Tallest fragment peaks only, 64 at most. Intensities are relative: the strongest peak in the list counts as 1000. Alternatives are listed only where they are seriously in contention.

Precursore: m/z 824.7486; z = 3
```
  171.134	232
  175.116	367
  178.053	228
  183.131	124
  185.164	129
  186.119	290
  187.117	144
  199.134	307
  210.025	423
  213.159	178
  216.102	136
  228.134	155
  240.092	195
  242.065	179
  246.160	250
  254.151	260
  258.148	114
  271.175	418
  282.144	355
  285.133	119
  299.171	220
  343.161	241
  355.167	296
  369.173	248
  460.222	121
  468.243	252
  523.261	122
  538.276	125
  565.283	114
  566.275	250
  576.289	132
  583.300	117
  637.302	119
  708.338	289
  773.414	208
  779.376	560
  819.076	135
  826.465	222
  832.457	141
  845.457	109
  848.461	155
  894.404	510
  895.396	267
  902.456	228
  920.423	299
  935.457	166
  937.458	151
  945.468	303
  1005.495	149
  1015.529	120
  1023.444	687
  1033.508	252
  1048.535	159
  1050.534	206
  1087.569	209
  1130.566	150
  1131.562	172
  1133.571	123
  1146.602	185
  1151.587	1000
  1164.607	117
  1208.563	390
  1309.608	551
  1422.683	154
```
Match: [+57.0215]-QLFHPEQLITGKEDAANNYAR 0.30; QLFH[+57.0215]PEQLITGKEDAANNYAR 0.25
These differ only in where the modification sits.
Annotation, assuming the first:
m/z 175.116: y1
m/z 523.261: y4
m/z 637.302: y5
m/z 708.338: y6
m/z 779.376: y7
m/z 894.404: y8
m/z 1023.444: y9
m/z 1208.563: y11
m/z 1309.608: y12
m/z 1422.683: y13
m/z 945.468: y17²⁺
m/z 299.171: b2
m/z 583.300: b4
m/z 937.458: b7
m/z 1050.534: b8
m/z 1005.495: y18-NH3²⁺
m/z 282.144: b2-NH3
m/z 565.283: b4-H2O
m/z 566.275: b4-NH3
m/z 920.423: b7-NH3
m/z 460.222: b7-H2O²⁺
m/z 1033.508: b8-NH3
m/z 1146.602: b9-NH3
m/z 271.175: a2
m/z 819.076: precursor-NH3³⁺
m/z 285.133: internal FH
m/z 468.243: internal PEQL

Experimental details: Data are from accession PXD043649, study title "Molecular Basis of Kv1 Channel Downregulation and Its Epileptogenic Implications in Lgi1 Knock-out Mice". Source organism: Mus musculus. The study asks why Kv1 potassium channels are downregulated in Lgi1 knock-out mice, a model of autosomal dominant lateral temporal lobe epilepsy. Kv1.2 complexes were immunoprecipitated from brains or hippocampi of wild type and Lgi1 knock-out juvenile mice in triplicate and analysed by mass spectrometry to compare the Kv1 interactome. The proteins had been digested by trypsin. What were the spectra measured on? Q Exactive.